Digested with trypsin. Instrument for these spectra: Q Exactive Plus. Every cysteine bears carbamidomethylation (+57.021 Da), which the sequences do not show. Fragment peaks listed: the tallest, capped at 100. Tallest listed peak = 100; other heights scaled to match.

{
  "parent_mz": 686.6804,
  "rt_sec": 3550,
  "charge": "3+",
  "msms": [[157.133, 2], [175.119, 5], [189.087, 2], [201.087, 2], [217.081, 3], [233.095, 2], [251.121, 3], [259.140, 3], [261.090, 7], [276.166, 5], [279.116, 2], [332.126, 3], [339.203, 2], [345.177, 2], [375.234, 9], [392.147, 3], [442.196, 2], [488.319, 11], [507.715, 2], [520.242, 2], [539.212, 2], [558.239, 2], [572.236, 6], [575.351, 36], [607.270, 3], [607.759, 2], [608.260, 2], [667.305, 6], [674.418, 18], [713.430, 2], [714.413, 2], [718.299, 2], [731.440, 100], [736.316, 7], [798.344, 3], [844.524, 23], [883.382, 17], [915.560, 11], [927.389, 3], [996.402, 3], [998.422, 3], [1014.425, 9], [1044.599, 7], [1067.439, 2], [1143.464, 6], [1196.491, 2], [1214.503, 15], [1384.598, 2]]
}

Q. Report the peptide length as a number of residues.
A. It has 18 residues.

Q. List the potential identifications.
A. {"SEKFDEFMEALGVSLVTR": "99%"}

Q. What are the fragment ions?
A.
m/z 175.119: y_1
m/z 189.087: a_2
m/z 201.087: EA internal
m/z 217.081: b_2
m/z 233.095: ME-CO internal
m/z 251.121: FM-CO internal
m/z 259.140: y_2-NH3
m/z 261.090: ME internal
m/z 276.166: y_2
m/z 279.116: FM internal
m/z 332.126: MEA internal
m/z 345.177: b_3
m/z 375.234: y_3
m/z 392.147: FDE internal
m/z 442.196: b_7²⁺
m/z 488.319: y_4
m/z 507.715: b_8²⁺
m/z 520.242: EKFD internal
m/z 539.212: FDEF internal
m/z 572.236: b_9²⁺
m/z 575.351: y_5
m/z 607.270: b_5
m/z 607.759: b_10²⁺
m/z 608.260: b_10²⁺ iso1
m/z 674.418: y_6
m/z 713.430: y_7-H2O
m/z 714.413: y_7-NH3
m/z 718.299: b_6-H2O
m/z 731.440: y_7
m/z 736.316: b_6
m/z 844.524: y_8
m/z 883.382: b_7
m/z 915.560: y_9
m/z 1014.425: b_8
m/z 1044.599: y_10
m/z 1143.464: b_9
m/z 1196.491: b_10-H2O
m/z 1214.503: b_10
m/z 1384.598: b_12

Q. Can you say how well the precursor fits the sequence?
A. By calculation the m/z is 686.6786, which means an error of +2.6 ppm.